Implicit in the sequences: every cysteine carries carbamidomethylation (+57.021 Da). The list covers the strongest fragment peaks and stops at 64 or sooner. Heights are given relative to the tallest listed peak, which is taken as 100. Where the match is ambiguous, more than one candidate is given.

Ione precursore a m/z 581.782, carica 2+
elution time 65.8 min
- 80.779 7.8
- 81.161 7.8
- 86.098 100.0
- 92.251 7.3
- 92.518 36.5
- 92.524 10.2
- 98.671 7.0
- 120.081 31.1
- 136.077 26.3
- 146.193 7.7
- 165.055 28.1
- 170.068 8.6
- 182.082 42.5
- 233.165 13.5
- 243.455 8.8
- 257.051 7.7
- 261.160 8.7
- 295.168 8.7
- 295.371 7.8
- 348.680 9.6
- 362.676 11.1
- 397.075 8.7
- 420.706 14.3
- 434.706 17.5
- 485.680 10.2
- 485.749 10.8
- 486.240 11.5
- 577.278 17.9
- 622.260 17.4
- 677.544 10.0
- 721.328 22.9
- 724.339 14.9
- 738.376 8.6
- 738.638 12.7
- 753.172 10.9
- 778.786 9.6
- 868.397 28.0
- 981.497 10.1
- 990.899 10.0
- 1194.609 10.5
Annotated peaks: 182.08 = y1 +Y, 295.17 = y2 +I, 622.26 = b6, 721.33 = b7 +V, 868.40 = b8 +F, 434.71 = b8^2+, 981.50 = b9 +I, 233.17 = int. FI-CO, 261.16 = int. FI, 577.28 = int. PQDHV, 86.10 = imm(L/I), 120.08 = imm(F), 136.08 = imm(Y)
Potential peptides:
1) SGPQDHVFIY - 65%

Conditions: Conditions of this sample: organism: Schmidingerella; strain: SPMC 176; material: shells; medium: artificial seawater with f/2 medium, fed Heterocapsa triquetra and Isochrysis galbana; extract: proteinase K digest. Cleaved with trypsin. Instrument and fragmentation method: Q Exactive, HCD.